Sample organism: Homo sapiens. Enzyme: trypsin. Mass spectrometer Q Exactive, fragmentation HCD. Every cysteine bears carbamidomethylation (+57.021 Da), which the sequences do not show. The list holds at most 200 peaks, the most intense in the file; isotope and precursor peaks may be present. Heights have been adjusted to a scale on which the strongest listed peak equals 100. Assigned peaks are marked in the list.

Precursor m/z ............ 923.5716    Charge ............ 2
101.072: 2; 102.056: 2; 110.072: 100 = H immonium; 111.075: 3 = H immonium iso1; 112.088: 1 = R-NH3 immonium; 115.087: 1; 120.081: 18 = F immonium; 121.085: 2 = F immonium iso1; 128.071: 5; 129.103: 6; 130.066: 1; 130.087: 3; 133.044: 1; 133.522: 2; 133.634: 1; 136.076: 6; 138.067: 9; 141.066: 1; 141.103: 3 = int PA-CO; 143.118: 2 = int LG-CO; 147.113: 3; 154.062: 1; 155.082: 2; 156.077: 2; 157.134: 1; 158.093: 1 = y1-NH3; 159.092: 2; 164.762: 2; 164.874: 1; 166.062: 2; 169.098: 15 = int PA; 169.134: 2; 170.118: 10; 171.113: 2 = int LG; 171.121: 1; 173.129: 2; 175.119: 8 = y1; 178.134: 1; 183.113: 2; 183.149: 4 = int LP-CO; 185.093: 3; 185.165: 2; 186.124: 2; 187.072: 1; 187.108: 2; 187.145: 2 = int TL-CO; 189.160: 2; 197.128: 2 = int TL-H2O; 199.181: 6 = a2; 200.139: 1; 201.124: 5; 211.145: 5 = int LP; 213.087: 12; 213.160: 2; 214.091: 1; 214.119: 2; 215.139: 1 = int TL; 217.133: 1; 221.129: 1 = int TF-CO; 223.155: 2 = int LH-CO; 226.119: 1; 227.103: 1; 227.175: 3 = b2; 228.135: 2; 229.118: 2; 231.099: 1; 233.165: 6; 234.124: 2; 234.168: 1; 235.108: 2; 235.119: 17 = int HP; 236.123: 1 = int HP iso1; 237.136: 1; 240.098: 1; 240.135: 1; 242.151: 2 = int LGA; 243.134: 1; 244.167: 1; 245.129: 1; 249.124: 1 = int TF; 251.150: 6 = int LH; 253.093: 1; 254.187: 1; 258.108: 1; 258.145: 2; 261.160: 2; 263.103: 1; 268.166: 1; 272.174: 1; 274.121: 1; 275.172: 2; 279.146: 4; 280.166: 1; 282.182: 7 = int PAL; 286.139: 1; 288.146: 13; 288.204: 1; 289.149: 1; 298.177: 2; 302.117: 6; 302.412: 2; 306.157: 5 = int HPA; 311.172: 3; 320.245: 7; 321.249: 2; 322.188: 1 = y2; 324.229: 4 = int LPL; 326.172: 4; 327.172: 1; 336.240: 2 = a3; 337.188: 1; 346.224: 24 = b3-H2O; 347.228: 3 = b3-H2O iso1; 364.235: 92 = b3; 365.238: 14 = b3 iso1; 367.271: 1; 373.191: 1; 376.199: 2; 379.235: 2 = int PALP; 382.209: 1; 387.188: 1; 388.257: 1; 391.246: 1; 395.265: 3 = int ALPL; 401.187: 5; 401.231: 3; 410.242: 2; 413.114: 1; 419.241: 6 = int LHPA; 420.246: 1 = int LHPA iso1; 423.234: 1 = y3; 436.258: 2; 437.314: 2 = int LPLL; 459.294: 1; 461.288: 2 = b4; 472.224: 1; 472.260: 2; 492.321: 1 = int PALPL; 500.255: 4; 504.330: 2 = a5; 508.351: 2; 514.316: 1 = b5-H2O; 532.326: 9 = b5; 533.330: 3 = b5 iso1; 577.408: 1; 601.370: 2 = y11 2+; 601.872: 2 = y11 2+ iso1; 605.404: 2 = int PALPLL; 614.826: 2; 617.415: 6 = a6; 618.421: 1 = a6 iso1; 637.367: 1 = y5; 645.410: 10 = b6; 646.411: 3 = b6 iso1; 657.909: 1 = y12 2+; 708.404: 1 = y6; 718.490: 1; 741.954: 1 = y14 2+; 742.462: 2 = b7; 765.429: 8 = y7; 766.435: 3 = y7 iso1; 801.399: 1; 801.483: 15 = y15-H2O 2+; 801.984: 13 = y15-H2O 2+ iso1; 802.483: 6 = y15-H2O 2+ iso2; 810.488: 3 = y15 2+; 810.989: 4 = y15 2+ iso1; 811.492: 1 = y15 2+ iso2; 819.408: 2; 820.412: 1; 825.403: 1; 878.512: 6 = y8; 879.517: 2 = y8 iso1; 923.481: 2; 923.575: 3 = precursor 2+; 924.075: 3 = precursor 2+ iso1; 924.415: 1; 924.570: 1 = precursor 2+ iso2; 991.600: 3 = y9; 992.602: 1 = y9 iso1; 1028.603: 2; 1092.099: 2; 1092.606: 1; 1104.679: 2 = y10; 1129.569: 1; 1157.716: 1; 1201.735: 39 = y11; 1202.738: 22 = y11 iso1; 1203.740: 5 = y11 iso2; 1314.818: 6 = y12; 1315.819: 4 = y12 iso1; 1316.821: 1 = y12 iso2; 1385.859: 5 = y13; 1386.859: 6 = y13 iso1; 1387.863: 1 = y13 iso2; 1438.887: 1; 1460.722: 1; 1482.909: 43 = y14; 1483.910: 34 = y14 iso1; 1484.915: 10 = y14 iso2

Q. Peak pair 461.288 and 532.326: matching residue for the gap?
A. Delta = 71.038; match: alanine (A) (residue mass 71.037).

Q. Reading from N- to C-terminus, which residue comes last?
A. R = arginine.

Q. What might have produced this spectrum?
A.
1) LLHPALPLLLGATLTFR	0.99